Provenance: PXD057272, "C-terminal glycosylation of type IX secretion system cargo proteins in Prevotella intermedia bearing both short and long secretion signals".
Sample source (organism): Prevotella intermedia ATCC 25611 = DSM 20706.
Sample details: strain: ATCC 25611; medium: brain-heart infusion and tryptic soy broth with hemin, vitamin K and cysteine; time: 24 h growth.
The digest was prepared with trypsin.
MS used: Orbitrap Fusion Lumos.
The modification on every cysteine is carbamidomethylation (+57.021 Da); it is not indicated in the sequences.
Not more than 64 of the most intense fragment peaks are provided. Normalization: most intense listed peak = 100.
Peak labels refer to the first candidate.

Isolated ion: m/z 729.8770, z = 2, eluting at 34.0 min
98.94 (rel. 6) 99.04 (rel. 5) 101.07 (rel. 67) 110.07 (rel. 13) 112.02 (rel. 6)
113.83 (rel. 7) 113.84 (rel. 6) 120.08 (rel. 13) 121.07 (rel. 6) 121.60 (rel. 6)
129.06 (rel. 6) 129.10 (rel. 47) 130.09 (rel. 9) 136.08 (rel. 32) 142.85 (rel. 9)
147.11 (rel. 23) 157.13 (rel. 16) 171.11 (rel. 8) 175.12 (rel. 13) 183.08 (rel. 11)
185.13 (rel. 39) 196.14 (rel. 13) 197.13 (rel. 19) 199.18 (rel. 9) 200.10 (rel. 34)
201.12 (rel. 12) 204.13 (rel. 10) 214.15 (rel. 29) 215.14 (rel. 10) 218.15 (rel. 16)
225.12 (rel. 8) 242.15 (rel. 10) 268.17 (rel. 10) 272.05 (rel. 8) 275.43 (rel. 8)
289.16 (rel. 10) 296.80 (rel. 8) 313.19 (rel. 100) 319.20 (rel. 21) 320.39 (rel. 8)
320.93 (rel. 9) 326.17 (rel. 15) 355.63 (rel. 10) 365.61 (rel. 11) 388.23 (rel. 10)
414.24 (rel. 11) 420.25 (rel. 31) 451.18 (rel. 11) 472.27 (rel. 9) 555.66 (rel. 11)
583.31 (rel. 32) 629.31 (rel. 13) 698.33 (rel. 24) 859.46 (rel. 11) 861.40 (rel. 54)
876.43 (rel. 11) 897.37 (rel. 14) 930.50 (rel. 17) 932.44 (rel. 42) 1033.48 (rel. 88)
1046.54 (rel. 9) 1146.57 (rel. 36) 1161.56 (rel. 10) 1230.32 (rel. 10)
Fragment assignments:
- 147.11: y1
- 218.15: y2
- 319.20: y3
- 420.25: y4
- 583.31: y5
- 698.33: y6
- 861.40: y7
- 932.44: y8
- 1033.48: y9
- 1146.57: y10
- 185.13: b2
- 313.19: b3
- 129.10: y1-H2O
- 130.09: y1-NH3
- 201.12: y2-NH3
- 157.13: a2
- 197.13: int. IT-H2O
- 200.10: int. AQ
- 214.15: int. QI-CO
- 215.14: int. IT
- 242.15: int. QI
- 451.18: int. TAYD
- 101.07: imm. Q
- 136.08: imm. Y
Sequence: IAQITAYDYTTAK
Probability: 0.99
Molecular formula: C66H103N15O22
Precursor error: -0.5 ppm
Explained intensity: 67%
Bonds covered: 11 of 12
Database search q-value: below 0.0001
Neutral mass: 1457.739 Da
Probably mixed in: LGKDAVEDLESVGK/2 at m/z 730.38, with b2 171.11, y2 204.13, b4 414.24, y8 876.43, y10 1046.54, y11 1161.56